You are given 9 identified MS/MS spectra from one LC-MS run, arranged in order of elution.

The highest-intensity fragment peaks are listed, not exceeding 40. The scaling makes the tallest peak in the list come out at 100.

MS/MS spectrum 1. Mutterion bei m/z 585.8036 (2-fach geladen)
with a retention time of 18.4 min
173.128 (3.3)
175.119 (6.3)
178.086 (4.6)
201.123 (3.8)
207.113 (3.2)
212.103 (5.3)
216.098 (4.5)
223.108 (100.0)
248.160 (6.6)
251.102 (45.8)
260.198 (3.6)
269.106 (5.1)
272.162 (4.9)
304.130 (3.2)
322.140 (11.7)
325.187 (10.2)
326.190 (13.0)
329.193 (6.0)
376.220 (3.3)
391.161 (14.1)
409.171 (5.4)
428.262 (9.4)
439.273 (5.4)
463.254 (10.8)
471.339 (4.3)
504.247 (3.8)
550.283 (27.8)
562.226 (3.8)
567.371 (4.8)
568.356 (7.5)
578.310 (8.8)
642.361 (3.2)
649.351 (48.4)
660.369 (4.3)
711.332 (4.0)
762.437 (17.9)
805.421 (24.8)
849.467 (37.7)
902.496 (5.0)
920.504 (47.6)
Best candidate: SYASIVSSQTK
Estimated confidence: near certain, 99%
Close rivals: none close
Ion assignments: y2 at 248.160, y3 at 376.220, y4 at 463.254, y5 at 550.283, y6 at 649.351, y7 at 762.437, y8 at 849.467, y9 at 920.504, b2 at 251.102, b3 at 322.140, b4 at 409.171, y9-H2O at 902.496, b3-H2O at 304.130, b4-H2O at 391.161, b5-H2O at 504.247, a2 at 223.108, int SI-CO at 173.128, int SI at 201.123, int SQ at 216.098, int ASI at 272.162

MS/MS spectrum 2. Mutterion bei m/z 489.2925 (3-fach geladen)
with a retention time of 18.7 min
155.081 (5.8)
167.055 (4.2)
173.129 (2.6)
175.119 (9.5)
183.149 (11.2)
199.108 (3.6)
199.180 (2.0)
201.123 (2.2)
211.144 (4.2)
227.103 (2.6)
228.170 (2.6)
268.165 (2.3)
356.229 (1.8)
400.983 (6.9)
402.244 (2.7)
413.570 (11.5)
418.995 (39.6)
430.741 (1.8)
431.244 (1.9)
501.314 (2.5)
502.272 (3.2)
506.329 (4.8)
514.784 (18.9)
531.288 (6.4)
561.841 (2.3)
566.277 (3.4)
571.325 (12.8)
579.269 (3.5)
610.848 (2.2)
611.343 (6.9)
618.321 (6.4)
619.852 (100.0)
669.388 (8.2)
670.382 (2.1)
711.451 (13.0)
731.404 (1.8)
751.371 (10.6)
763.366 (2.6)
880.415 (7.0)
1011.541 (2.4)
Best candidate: KVPLGVNARPSATR
Estimated confidence: very likely, 90%
Close rivals: none close
Ion assignments: y1 at 175.119, y5 at 531.288, y10^2+ at 514.784, y11^2+ at 571.325, y12^2+ at 619.852, y12^3+ at 413.570, y13^2+ at 669.388, b2 at 228.170, y10-NH3 at 1011.541, y12-H2O^2+ at 610.848, y12-NH3^2+ at 611.343, b2-NH3 at 211.144, int PLG at 268.165

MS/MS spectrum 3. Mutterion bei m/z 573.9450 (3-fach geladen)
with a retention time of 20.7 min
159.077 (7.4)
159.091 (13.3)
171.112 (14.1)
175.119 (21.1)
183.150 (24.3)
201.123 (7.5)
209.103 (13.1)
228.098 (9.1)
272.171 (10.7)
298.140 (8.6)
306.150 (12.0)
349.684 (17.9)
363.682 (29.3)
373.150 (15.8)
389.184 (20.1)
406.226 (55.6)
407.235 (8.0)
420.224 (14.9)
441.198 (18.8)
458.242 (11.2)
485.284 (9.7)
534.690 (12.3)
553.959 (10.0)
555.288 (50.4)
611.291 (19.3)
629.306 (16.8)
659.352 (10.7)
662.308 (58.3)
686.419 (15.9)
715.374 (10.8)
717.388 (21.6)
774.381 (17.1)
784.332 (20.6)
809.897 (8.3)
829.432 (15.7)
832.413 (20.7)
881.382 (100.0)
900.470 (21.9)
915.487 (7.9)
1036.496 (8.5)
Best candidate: HAEKYPIPSTMC[Carbamidomethyl]TGK
Estimated confidence: very likely, 90%
Close rivals: none close
Ion assignments: y7 at 784.332, y8 at 881.382, y8^2+ at 441.198, b2 at 209.103, b5 at 629.306, b6^2+ at 363.682, b7^2+ at 420.224, b5-H2O at 611.291, b5-H2O^2+ at 306.150

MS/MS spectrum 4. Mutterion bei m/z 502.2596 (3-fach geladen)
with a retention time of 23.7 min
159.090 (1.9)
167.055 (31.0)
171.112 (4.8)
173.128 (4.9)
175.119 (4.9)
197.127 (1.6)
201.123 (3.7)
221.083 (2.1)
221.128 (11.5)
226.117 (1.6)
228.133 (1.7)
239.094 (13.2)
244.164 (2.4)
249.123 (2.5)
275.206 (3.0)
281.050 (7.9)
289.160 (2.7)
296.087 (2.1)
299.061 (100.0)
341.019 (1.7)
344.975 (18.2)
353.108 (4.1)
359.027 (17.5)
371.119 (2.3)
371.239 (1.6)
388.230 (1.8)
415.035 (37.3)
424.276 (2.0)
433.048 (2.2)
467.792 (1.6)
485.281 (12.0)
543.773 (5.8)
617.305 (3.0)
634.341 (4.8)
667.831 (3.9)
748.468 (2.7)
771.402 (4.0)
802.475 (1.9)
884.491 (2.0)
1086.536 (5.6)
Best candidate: AVTFSDLHTESGLK
Estimated confidence: very likely, 90%
Close rivals: none close
Ion assignments: y6 at 634.341, y7 at 771.402, y8 at 884.491, y10 at 1086.536, y10^2+ at 543.773, y11^2+ at 617.305, y12^2+ at 667.831, b2 at 171.112, a3 at 244.164

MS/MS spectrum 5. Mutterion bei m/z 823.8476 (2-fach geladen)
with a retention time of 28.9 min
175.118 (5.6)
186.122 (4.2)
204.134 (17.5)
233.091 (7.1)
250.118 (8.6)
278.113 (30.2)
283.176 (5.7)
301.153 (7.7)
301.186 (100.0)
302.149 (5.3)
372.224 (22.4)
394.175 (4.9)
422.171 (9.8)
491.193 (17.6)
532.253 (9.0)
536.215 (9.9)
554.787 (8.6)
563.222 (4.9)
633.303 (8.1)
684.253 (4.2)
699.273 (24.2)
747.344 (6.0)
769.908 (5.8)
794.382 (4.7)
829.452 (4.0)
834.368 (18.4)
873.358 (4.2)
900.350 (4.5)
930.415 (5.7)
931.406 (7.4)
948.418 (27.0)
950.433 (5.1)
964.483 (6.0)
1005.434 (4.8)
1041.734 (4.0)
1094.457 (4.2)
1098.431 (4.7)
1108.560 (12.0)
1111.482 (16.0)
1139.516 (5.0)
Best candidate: [Gln->pyro-Glu]-QFYNYNSNTC[Carbamidomethyl]APGK
Estimated confidence: near certain, 99%
Close rivals: none close
Ion assignments: y2 at 204.134, y3 at 301.186, y4 at 372.224, y5 at 532.253, y6 at 633.303, y7 at 747.344, y8 at 834.368, y9 at 948.418, y10 at 1111.482, b3 at 422.171, b4 at 536.215, b5 at 699.273, b7 at 900.350, y2-H2O at 186.122, y3-H2O at 283.176, y9-H2O at 930.415, y10-NH3 at 1094.457, a3 at 394.175, int YN-CO at 250.118, int YN at 278.113

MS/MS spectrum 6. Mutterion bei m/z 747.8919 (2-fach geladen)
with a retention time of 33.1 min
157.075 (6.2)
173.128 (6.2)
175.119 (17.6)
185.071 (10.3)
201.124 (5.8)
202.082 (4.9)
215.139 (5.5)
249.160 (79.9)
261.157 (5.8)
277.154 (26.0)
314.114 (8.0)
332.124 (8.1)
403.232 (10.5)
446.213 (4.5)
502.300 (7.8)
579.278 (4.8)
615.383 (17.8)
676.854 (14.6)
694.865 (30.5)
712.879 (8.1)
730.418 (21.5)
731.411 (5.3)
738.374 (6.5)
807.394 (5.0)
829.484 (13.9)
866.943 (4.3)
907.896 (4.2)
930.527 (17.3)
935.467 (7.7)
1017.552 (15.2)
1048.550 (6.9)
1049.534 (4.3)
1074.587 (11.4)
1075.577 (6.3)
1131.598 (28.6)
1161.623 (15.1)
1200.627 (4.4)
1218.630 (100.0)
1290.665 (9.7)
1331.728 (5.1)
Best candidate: YLSGGSTVDLVLDR
Estimated confidence: near certain, 99%
Close rivals: none close
Ion assignments: y1 at 175.119, y3 at 403.232, y4 at 502.300, y5 at 615.383, y6 at 730.418, y7 at 829.484, y8 at 930.527, y9 at 1017.552, y10 at 1074.587, y11 at 1131.598, y12 at 1218.630, y13 at 1331.728, b2 at 277.154, y12-H2O at 1200.627, a2 at 249.160, int LS-CO at 173.128, int LS at 201.124, int SGG at 202.082

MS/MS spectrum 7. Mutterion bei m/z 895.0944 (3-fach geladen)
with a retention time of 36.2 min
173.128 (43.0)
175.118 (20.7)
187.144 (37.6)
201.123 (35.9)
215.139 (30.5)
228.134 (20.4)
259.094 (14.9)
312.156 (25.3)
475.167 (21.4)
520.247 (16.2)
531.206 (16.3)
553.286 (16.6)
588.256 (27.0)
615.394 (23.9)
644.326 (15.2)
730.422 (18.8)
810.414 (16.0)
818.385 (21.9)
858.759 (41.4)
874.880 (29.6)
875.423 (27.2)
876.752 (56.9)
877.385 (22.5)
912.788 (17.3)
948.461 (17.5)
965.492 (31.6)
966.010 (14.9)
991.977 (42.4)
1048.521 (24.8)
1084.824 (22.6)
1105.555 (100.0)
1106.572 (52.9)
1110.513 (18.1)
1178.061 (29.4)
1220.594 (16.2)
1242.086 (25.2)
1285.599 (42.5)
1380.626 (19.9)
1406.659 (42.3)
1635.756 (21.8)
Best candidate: ISEEEISFLTQGEDPYDDNVVRK
Estimated confidence: near certain, 99%
Close rivals: none close
Ion assignments: y5 at 615.394, y6 at 730.422, y9 at 1105.555, y9^2+ at 553.286, y10 at 1220.594, y12 at 1406.659, y14 at 1635.756, y14^2+ at 818.385, y16^2+ at 948.461, y17^2+ at 991.977, y21^2+ at 1242.086, y22^2+ at 1285.599, b2 at 201.123, b5 at 588.256, b9 at 1048.521, b3-H2O at 312.156, a2 at 173.128, int LT-CO at 187.144, int LT at 215.139, int EE at 259.094, int SEEE at 475.167

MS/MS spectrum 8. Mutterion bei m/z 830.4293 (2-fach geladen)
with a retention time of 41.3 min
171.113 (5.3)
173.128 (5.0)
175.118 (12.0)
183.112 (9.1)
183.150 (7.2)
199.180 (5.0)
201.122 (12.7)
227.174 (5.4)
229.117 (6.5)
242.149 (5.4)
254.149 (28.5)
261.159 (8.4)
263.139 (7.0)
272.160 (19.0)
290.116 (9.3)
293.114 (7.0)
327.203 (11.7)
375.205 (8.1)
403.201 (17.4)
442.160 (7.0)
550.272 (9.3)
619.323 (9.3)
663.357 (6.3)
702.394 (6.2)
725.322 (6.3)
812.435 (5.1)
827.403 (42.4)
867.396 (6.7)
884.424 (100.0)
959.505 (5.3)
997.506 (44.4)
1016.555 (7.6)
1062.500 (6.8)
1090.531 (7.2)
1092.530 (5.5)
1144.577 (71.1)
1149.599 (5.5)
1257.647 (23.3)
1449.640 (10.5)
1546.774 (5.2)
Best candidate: LSAMIFLGPTYYQR
Estimated confidence: near certain, 99%
Close rivals: none close
Ion assignments: y1 at 175.118, y6 at 827.403, y7 at 884.424, y8 at 997.506, y9 at 1144.577, y10 at 1257.647, y13 at 1546.774, b2 at 201.122, b3 at 272.160, b4 at 403.201, b6 at 663.357, y7-NH3 at 867.396, b2-H2O at 183.112, b3-H2O at 254.149, a2 at 173.128, a4 at 375.205, int LG at 171.113, int IF at 261.159, int SAM at 290.116

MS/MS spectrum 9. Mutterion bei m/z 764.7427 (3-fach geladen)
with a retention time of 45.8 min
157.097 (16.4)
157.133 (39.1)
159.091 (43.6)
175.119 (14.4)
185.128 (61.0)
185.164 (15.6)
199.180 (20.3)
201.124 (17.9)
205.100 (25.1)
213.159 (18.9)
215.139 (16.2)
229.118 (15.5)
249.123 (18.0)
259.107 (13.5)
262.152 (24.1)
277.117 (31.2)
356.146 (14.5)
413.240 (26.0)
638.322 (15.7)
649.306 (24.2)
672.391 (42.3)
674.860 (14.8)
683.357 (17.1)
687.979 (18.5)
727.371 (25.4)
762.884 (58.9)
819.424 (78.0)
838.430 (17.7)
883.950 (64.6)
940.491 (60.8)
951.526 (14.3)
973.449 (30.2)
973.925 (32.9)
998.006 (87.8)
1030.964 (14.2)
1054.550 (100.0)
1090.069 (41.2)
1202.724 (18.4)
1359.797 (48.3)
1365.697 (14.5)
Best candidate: LALDLEIATYRTLLEGEESR
Estimated confidence: near certain, 99%
Close rivals: none close
Ion assignments: y1 at 175.119, y2 at 262.152, y12^2+ at 727.371, y13^2+ at 762.884, y14^2+ at 819.424, y15^2+ at 883.950, y16^2+ at 940.491, y17^2+ at 998.006, y18^2+ at 1054.550, y19^2+ at 1090.069, b2 at 185.128, b4 at 413.240, b17^2+ at 951.526, a2 at 157.133, int LD-CO at 201.124, int TL at 215.139, int LD at 229.118

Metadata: Sample origin: Nicotiana benthamiana. Agroinfiltrated leaves; biotin-labelled proteins enriched on streptavidin beads, or GFP-fusions immunoprecipitated with anti-GFP nanobody beads; on-bead or S-trap trypsin digestion; C18 nanoLC, Q Exactive Plus positive mode, top-10 DDA. Sample conditions: material: leaf. Peptides were produced with trypsin as the protease. Dissociation method: HCD.